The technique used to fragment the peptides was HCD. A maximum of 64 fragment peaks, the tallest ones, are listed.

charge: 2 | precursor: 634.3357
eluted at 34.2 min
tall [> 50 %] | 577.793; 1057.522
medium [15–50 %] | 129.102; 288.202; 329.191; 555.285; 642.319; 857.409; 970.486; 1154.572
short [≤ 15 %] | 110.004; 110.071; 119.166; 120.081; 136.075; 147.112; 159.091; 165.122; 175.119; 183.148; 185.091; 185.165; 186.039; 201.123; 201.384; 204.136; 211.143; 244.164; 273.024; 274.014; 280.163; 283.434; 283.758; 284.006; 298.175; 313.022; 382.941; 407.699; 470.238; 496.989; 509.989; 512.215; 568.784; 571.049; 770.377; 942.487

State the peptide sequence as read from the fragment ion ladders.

Precursor m/z = 634.3357, charge = 2+, neutral mass = 1266.657 Da.

y-ion series, C-terminus onward, starting at 19.018 (water plus a proton):
y1 175.119: +156.101 = R
y3 329.191: +154.072 = a gap that fits G + P (order open)
y5 555.285: +226.094 = a gap that fits E + P (order open)
y6 642.319: +87.034 = S
y7 770.377: +128.058 = Q
y8 857.409: +87.032 = S
y9 970.486: +113.077 = L/I
y10 1057.522: +87.036 = S
y11 1154.572: +97.050 = P
End of the y ladder to MH+: 113.09 = L/I

From the N-terminus, the b series, with one proton (1.007) as its origin:
b2 211.143: +210.136 = a gap that fits L/I + P (order open)
b3 298.175: +87.032 = S

These singly charged ions give only part of the sequence: LPSLSQS<gap 226.094><gap 154.072>R. Read L as L or I.

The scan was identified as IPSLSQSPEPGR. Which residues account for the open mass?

226.094 = PE (calculated 226.095)
154.072 = PG (calculated 154.074)
Peptide mass: 1266.657 Da (calculated).

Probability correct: 99%
Peak annotations: y1 at 175.119 | a2 at 183.148 | PS internal at 185.091 | SL internal at 201.123 | b2 at 211.143 | b3-H2O at 280.163 | b3 at 298.175 | y3 at 329.191 | y5 at 555.285 | y11-H2O²⁺ at 568.784 | y11²⁺ at 577.793 | y6 at 642.319 | y7 at 770.377 | y8 at 857.409 | y9 at 970.486 | y10 at 1057.522 | y11 at 1154.572